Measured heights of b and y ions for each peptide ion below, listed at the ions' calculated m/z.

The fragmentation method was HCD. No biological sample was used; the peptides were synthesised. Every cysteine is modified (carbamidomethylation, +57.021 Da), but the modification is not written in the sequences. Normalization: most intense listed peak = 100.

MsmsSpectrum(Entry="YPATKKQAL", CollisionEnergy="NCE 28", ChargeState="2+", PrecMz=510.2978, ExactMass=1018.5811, mz=[132.102, 203.139, 261.123, 332.160, 380.240, 409.232, 428.766, 433.208, 444.751, 459.293, 587.388, 688.435, 759.472, 817.457, 856.525], intensity=[1, 3, 9, 3, 6, 3, 100, 1, 11, 3, 3, 7, 17, 2, 7], label=["y(1)", "y(2)", "b(2)", "b(3)", "y(7) 2+", "b(7) 2+", "y(8) 2+", "b(4)", "b(8) 2+", "y(4)", "y(5)", "y(6)", "y(7)", "b(7)", "y(8)"])

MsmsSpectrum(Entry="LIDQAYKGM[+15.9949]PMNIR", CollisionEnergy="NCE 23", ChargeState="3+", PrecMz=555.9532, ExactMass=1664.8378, mz=[227.175, 315.673, 342.202, 470.261, 481.749, 518.760, 541.298, 563.281, 598.799, 630.339, 662.829, 720.342, 776.884, 777.375, 834.396], intensity=[13, 2, 3, 1, 2, 3, 2, 9, 12, 7, 9, 100, 8, 6, 1], label=["b(2)", "y(5) 2+", "b(3)", "b(4)", "y(8) 2+", "b(9) 2+", "b(5)", "y(9) 2+", "y(10) 2+", "y(5)", "y(11) 2+", "y(12) 2+", "y(13) 2+", "y(6)", "y(7)"])

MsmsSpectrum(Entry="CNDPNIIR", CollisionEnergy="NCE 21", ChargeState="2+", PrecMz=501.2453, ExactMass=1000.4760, mz=[175.119, 275.081, 288.203, 306.695, 364.208, 390.108, 401.287, 515.330, 601.203, 612.383, 714.288, 727.410, 827.372, 841.453], intensity=[18, 32, 33, 9, 3, 52, 5, 6, 2, 100, 9, 53, 6, 11], label=["y(1)", "b(2)", "y(2)", "y(5) 2+", "y(6) 2+", "b(3)", "y(3)", "y(4)", "b(5)", "y(5)", "b(6)", "y(6)", "b(7)", "y(7)"])

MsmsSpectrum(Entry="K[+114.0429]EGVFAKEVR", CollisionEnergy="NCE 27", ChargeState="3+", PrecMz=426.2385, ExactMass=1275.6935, mz=[175.119, 266.166, 274.187, 301.685, 372.188, 375.219, 403.230, 424.753, 429.209, 453.264, 502.264, 517.785, 528.278, 531.325, 602.362, 675.346, 746.383, 749.430, 848.499, 905.520, 1034.563], intensity=[10, 12, 36, 12, 6, 34, 44, 5, 3, 100, 2, 69, 12, 39, 37, 9, 4, 30, 2, 17, 10], label=["y(1)", "y(4) 2+", "y(2)", "y(5) 2+", "b(2)", "y(6) 2+", "y(3)", "y(7) 2+", "b(3)", "y(8) 2+", "b(8) 2+", "y(9) 2+", "b(4)", "y(4)", "y(5)", "b(5)", "b(6)", "y(6)", "y(7)", "y(8)", "y(9)"])

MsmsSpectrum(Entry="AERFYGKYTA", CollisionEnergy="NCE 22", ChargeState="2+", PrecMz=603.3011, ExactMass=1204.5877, mz=[191.103, 201.087, 354.166, 357.188, 426.722, 503.261, 504.257, 508.253, 539.282, 558.777, 567.783, 667.320, 724.341, 852.436, 1015.500], intensity=[24, 3, 20, 5, 13, 9, 5, 72, 6, 100, 13, 10, 6, 53, 22], label=["y(2)", "b(2)", "y(3)", "b(3)", "b(7) 2+", "y(8) 2+", "b(4)", "b(8) 2+", "y(5)", "b(9) 2+", "y(9) 2+", "b(5)", "b(6)", "b(7)", "b(8)"])

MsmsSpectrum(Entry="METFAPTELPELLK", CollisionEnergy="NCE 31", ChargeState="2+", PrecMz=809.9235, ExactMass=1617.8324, mz=[147.113, 260.197, 261.090, 362.138, 373.281, 509.206, 520.305, 555.824, 580.244, 599.376, 712.460, 841.503, 942.551, 1039.603, 1110.641, 1257.709, 1358.757], intensity=[7, 6, 28, 21, 5, 2, 15, 4, 4, 58, 13, 7, 8, 100, 26, 7, 7], label=["y(1)", "y(2)", "b(2)", "b(3)", "y(3)", "b(4)", "y(9) 2+", "y(10) 2+", "b(5)", "y(5)", "y(6)", "y(7)", "y(8)", "y(9)", "y(10)", "y(11)", "y(12)"])

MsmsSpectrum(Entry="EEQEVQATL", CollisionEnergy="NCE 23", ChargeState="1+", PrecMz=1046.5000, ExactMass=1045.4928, mz=[233.150, 259.092, 387.151, 432.245, 516.194, 531.314, 615.262, 660.356, 743.321, 788.415, 814.358, 915.405], intensity=[1, 3, 9, 32, 30, 13, 70, 3, 47, 7, 100, 66], label=["y(2)", "b(2)", "b(3)", "y(4)", "b(4)", "y(5)", "b(5)", "y(6)", "b(6)", "y(7)", "b(7)", "b(8)"])

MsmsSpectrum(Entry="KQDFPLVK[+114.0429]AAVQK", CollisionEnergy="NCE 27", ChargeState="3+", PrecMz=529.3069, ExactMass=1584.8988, mz=[147.113, 257.161, 275.171, 308.658, 365.200, 372.188, 374.240, 379.730, 429.264, 445.277, 516.314, 519.256, 534.332, 535.803, 606.840, 607.866, 616.309, 656.375, 665.380, 720.404, 729.393, 758.452, 828.461, 857.520, 970.604, 1067.657, 1070.599], intensity=[37, 10, 18, 27, 4, 21, 19, 50, 35, 33, 93, 64, 19, 15, 4, 8, 16, 4, 6, 10, 100, 86, 65, 38, 5, 4, 5], label=["y(1)", "b(2)", "y(2)", "b(5) 2+", "b(6) 2+", "b(3)", "y(3)", "y(6) 2+", "y(7) 2+", "y(4)", "y(5)", "b(4)", "y(9) 2+", "b(8) 2+", "b(10) 2+", "y(10) 2+", "b(5)", "b(11) 2+", "y(11) 2+", "b(12) 2+", "b(6)", "y(6)", "b(7)", "y(7)", "y(8)", "y(9)", "b(8)"])

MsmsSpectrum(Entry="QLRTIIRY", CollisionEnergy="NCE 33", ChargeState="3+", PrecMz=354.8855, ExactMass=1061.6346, mz=[182.081, 338.182, 411.253, 451.266, 467.795, 499.299, 564.350, 665.398, 725.467], intensity=[7, 36, 11, 100, 15, 13, 12, 9, 3], label=["y(1)", "y(2)", "y(6) 2+", "y(3)", "y(7) 2+", "b(4)", "y(4)", "y(5)", "b(6)"])

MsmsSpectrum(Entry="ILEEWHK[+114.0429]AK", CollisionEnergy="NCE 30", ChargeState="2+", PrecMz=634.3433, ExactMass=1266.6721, mz=[147.113, 218.150, 227.175, 299.177, 356.218, 392.217, 456.738, 460.288, 485.261, 521.259, 577.801, 597.347, 671.340, 783.426, 808.399, 912.469, 1041.511, 1050.537, 1121.574, 1154.595], intensity=[12, 13, 57, 2, 17, 7, 9, 39, 11, 45, 92, 52, 3, 48, 6, 44, 100, 6, 7, 21], label=["y(1)", "y(2)", "b(2)", "y(4) 2+", "b(3)", "y(5) 2+", "y(6) 2+", "y(3)", "b(4)", "y(7) 2+", "y(8) 2+", "y(4)", "b(5)", "y(5)", "b(6)", "y(6)", "y(7)", "b(7)", "b(8)", "y(8)"])

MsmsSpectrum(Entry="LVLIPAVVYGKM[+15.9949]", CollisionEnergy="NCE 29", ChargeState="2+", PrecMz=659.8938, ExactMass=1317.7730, mz=[166.053, 213.160, 294.148, 326.244, 351.170, 439.328, 440.733, 497.276, 514.233, 613.301, 712.370, 783.407, 880.460, 993.544, 1106.628], intensity=[2, 60, 2, 100, 8, 9, 19, 3, 9, 4, 2, 1, 48, 4, 6], label=["y(1)", "b(2)", "y(2)", "b(3)", "y(3)", "b(4)", "y(8) 2+", "y(9) 2+", "y(4)", "y(5)", "y(6)", "y(7)", "y(8)", "y(9)", "y(10)"])

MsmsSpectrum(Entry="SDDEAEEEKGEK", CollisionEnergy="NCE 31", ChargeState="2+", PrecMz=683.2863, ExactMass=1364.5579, mz=[147.113, 203.066, 318.093, 333.177, 447.136, 460.222, 461.272, 518.173, 524.743, 582.257, 590.314, 639.770, 719.357, 848.400, 919.437, 1048.479, 1163.506], intensity=[36, 42, 69, 27, 29, 16, 35, 9, 14, 64, 24, 30, 47, 68, 100, 22, 26], label=["y(1)", "b(2)", "b(3)", "y(3)", "b(4)", "y(8) 2+", "y(4)", "b(5)", "y(9) 2+", "y(10) 2+", "y(5)", "y(11) 2+", "y(6)", "y(7)", "y(8)", "y(9)", "y(10)"])

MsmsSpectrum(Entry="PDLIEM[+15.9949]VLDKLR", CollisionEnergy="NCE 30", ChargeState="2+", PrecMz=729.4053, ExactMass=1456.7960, mz=[175.119, 213.087, 288.203, 326.171, 416.298, 439.255, 510.281, 531.325, 566.823, 568.298, 623.365, 644.409, 680.879, 715.333, 743.477, 814.401, 890.513, 927.486, 1019.555, 1042.513, 1132.639, 1170.608, 1245.724, 1283.692, 1360.750], intensity=[18, 53, 8, 100, 52, 22, 6, 20, 11, 15, 44, 27, 20, 8, 22, 9, 33, 4, 75, 18, 26, 3, 9, 5, 7], label=["y(1)", "b(2)", "y(2)", "b(3)", "y(3)", "b(4)", "y(8) 2+", "y(4)", "y(9) 2+", "b(5)", "y(10) 2+", "y(5)", "y(11) 2+", "b(6)", "y(6)", "b(7)", "y(7)", "b(8)", "y(8)", "b(9)", "y(9)", "b(10)", "y(10)", "b(11)", "y(11)"])